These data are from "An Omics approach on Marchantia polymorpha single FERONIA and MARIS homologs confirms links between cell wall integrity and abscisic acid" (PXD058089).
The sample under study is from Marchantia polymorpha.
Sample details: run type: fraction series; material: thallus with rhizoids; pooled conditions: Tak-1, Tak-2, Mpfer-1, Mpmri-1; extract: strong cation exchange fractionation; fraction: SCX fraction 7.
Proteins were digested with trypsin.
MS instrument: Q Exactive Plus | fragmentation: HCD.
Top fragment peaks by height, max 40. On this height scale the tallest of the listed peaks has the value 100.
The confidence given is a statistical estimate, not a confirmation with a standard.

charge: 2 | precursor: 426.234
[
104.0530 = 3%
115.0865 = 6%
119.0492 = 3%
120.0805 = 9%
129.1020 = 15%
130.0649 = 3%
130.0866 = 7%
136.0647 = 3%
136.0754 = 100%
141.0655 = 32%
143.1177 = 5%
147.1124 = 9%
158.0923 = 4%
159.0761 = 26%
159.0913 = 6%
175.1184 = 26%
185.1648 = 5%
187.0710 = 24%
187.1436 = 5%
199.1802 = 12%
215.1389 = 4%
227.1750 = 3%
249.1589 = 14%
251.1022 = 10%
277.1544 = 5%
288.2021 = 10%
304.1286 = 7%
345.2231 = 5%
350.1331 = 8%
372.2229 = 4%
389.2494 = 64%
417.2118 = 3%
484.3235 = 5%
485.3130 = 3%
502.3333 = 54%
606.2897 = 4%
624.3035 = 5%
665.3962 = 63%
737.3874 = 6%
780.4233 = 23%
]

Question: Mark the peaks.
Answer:
136.0754 imm Y
158.0923 y(1)-NH3
159.0761 a(2)
175.1184 y(1)
187.0710 b(2)
187.1436 int LT-CO
215.1389 int LT
249.1589 int YL-CO
277.1544 int YL
288.2021 y(2)
350.1331 b(3)
372.2229 y(3)-NH3
389.2494 y(3)
484.3235 y(4)-H2O
502.3333 y(4)
665.3962 y(5)
780.4233 y(6)

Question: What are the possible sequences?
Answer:
- ADYLTLR | very strong, 99%

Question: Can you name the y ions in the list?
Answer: y1, y2, y3, y4, y5 and y6.

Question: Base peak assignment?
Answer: m/z 136.0754 represents imm Y, namely the immonium ion of tyrosine.

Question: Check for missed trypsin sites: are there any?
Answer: None present.

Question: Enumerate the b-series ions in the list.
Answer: b2 and b3.